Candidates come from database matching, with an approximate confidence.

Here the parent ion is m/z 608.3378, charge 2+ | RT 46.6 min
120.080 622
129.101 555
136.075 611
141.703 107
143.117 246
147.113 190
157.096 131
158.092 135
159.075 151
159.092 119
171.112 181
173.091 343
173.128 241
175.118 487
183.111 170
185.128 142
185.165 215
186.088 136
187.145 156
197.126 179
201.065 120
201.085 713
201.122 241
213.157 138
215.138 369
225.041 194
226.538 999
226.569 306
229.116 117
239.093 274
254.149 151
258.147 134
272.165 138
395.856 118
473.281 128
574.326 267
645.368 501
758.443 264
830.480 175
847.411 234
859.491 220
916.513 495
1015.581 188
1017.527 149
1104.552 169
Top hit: AEVGTLATGLAGR [0.99]
Elemental formula: C51H90N16O18; Cleavages seen: 8 of 12; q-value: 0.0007; Residues the ladder does not order: A1-E2, G9-G12
Assignments: 158.09 (y1-NH3), 173.09 (a2), 175.12 (y1), 201.09 (b2), 473.28 (y5), 574.33 (y6), 645.37 (y7), 758.44 (y8), 859.49 (y9), 916.51 (y10), 1015.58 (y11)

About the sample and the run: Sample details: material: tomb wall material. The peptides come from proteins digested with trypsin. MS/MS on Orbitrap Exploris 480, fragmentation by HCD.